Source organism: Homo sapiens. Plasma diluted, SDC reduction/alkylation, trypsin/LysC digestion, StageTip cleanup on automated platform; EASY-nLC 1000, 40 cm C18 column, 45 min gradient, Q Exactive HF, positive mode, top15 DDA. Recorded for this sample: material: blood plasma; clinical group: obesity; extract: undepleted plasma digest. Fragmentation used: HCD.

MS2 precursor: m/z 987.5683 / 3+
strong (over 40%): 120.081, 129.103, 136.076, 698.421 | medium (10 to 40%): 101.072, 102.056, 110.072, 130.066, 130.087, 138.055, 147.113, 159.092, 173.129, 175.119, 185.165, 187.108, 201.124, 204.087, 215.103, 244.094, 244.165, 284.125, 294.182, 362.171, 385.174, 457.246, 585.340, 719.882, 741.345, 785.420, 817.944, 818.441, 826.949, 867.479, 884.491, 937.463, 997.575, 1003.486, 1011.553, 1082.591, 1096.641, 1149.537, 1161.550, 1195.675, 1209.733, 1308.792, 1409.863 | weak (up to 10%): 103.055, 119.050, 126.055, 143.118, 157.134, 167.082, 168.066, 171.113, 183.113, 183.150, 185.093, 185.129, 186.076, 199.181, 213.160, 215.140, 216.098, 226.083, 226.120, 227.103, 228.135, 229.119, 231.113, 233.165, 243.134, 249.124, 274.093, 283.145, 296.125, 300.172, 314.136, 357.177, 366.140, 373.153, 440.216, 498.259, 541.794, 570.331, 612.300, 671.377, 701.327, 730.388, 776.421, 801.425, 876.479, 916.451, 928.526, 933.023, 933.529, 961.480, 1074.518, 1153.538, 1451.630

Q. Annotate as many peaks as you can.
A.
m/z 147.113: y1+
m/z 294.182: y2+
m/z 457.246: y3+
m/z 570.331: y4+
m/z 671.377: y5+
m/z 785.420: y6+
m/z 884.491: y7+
m/z 997.575: y8+
m/z 1096.641: y9+
m/z 1209.733: y10+
m/z 1308.792: y11+
m/z 585.340: b5+
m/z 698.421: b6+
m/z 1011.553: b9+
m/z 1082.591: b10+
m/z 541.794: b10++
m/z 1195.675: b11+
m/z 719.882: b13++
m/z 776.421: b14++
m/z 826.949: b15++
m/z 876.479: b16++
m/z 933.023: b17++
m/z 129.103: y1-H2O+
m/z 130.087: y1-NH3+
m/z 440.216: y3-NH3+
m/z 817.944: b15-H2O++
m/z 818.441: b15-NH3++
m/z 867.479: b16-H2O++
m/z 157.134: internal-AI-CO
m/z 167.082: internal-PS-H2O
m/z 173.129: internal-TV-CO
m/z 183.113: internal-TV-H2O
m/z 185.093: internal-PS
m/z 185.129: internal-AI
m/z 185.165: internal-VI-CO
m/z 187.108: internal-DV-CO
m/z 201.124: internal-TV
m/z 213.160: internal-VI
m/z 215.103: internal-DV
m/z 215.140: internal-IT
m/z 216.098: internal-NT
m/z 226.083: internal-NE-H2O
m/z 228.135: internal-IN
m/z 243.134: internal-EL
m/z 244.094: internal-NE
m/z 296.125: internal-PSE-H2O
m/z 314.136: internal-PSE
m/z 357.177: internal-INE
m/z 385.174: internal-PSEA
m/z 498.259: internal-PSEAI
m/z 612.300: internal-PSEAIN
m/z 102.056: Imm-E
m/z 120.081: Imm-F
m/z 136.076: Imm-Y
m/z 933.529: b17++ iso1

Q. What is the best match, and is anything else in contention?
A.
- RITDVIPSEAINELTVLVLVNTIYFK	confident, 99%